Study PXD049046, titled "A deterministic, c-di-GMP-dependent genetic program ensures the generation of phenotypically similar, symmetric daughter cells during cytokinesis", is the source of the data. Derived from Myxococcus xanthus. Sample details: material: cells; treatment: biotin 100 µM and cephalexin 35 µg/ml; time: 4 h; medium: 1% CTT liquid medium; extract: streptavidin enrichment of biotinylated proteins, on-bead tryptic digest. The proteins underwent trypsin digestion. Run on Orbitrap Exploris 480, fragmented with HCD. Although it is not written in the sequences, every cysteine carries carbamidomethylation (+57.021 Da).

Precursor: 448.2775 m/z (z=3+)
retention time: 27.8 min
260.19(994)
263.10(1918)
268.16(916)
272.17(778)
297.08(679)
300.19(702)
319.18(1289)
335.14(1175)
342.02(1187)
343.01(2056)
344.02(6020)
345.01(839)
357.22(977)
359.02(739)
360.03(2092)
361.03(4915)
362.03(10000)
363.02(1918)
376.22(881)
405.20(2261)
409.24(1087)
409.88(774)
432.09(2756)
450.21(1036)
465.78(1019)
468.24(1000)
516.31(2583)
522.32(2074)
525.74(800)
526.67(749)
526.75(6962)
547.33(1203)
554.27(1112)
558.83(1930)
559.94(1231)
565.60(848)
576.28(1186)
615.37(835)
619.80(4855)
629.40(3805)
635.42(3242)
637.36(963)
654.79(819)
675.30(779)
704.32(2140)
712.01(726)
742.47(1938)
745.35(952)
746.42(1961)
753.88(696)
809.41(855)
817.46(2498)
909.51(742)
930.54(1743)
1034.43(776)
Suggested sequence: ILSVLAAQFKPR
Probability correct: 90%
Could also be: none
Modifications: none; Molecular formula: C63H107N17O15; Cleavages seen: 7 of 11; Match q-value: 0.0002; Protein's organism: Myxococcus xanthus; Precursor neutral mass: 1341.811 Da
Assigned peaks: 272.17 = y(2), 547.33 = y(4), 746.42 = y(6), 817.46 = y(7), 409.24 = y(7)++, 930.54 = y(8), 465.78 = y(8)++, 558.83 = y(10)++, 615.37 = y(11)++